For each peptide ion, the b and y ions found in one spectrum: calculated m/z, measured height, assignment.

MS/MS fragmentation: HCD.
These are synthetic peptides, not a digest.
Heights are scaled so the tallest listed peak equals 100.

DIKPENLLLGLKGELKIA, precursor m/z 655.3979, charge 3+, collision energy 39
203.139 100 y2
229.118 28 b2
331.234 32 y3
349.179 11 b6^2+
357.213 7 b3
379.742 7 y7^2+
405.721 7 b7^2+
444.318 10 y4
462.263 2 b8^2+
464.795 3 y9^2+
521.337 3 y10^2+
573.361 5 y5
583.309 21 b5
630.382 20 y6
691.443 3 y13^2+
696.417 12 b13^2+
697.352 57 b6
758.477 21 y7
760.938 10 b14^2+
804.490 16 y15^2+
810.436 60 b7
817.480 3 b15^2+
868.538 5 y16^2+
871.561 4 y8
881.527 5 b16^2+
923.520 19 b8
928.583 26 y9
1036.604 6 b9
1041.667 22 y10
1093.625 3 b10
1154.751 9 y11
1206.709 5 b11

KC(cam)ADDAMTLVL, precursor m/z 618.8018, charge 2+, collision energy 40
132.102 25 y1
231.170 35 y2
289.133 11 b2
360.170 7 b3
447.178 13 b8^2+
475.197 21 b4
590.224 39 b5
661.261 100 b6
792.302 47 b7
893.349 49 b8
1006.433 17 b9

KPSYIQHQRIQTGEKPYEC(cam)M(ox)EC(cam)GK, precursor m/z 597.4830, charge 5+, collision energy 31
147.113 25 y1
157.097 19 b3^2+
204.134 30 y2
226.155 14 b2
364.165 43 y3
380.209 4 b9^3+
427.730 12 b7^2+
460.590 7 b11^3+
476.250 36 b4
493.208 19 y4
513.279 5 b13^3+
556.294 14 b14^3+
589.334 33 b5
595.220 28 y9^2+
640.243 8 y5
667.966 17 y16^3+
717.393 25 b6
728.711 9 b18^3+
756.338 100 y18^3+
799.024 32 y19^3+
800.274 20 y6
802.823 9 y13^2+
833.937 27 b14^2+
836.719 23 y20^3+
891.074 20 y21^3+
920.084 24 y22^3+
929.316 17 y7
1092.380 9 y8
1189.432 14 y9

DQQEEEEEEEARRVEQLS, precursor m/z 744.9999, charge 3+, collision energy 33
106.050 6 y1
219.134 4 y2
244.093 73 b2
347.193 2 y3
372.151 13 b3
479.775 10 y8^2+
501.194 4 b4
544.296 10 y9^2+
608.818 16 y10^2+
673.339 26 y11^2+
731.405 3 y6
737.860 34 y12^2+
802.382 49 y13^2+
866.903 76 y14^2+
931.424 100 y15^2+
958.543 2 y8
995.453 86 y16^2+
1064.475 8 b17^2+

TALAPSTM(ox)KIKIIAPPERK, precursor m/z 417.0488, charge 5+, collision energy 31
147.113 21 y1
152.111 3 y2^2+
173.092 38 b2
265.158 5 y4^2+
286.176 17 b3
303.214 8 y2
313.685 82 y5^2+
349.203 11 y6^2+
351.226 2 y9^3+
357.213 10 b4
405.745 3 y7^2+
432.257 25 y3
454.266 2 b5
462.287 5 y8^2+
485.958 2 b14^3+
514.313 3 y13^3+
526.335 4 y9^2+
529.309 100 y4
543.324 6 y14^3+
575.675 13 y15^3+
582.877 2 y10^2+
593.674 2 b17^3+
599.354 3 y16^3+
626.362 87 y5
697.399 32 y6
770.966 2 y13^2+
810.483 16 y7
814.482 4 y14^2+
923.567 5 y8
1051.662 2 y9

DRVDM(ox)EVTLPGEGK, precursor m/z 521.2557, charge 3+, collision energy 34
147.113 33 y1
204.134 12 y2
244.129 14 y5^2+
272.135 4 b2
300.671 2 y6^2+
317.137 8 b5^2+
333.177 4 y3
371.204 2 b3
381.658 9 b6^2+
390.198 11 y4
431.192 2 b7^2+
465.251 1 y9^2+
481.716 9 b8^2+
486.231 17 b4
487.251 100 y5
600.335 11 y6
633.266 15 b5
701.383 24 y7
762.309 39 b6
800.451 2 y8
861.377 4 b7
962.425 5 b8
1075.509 1 b9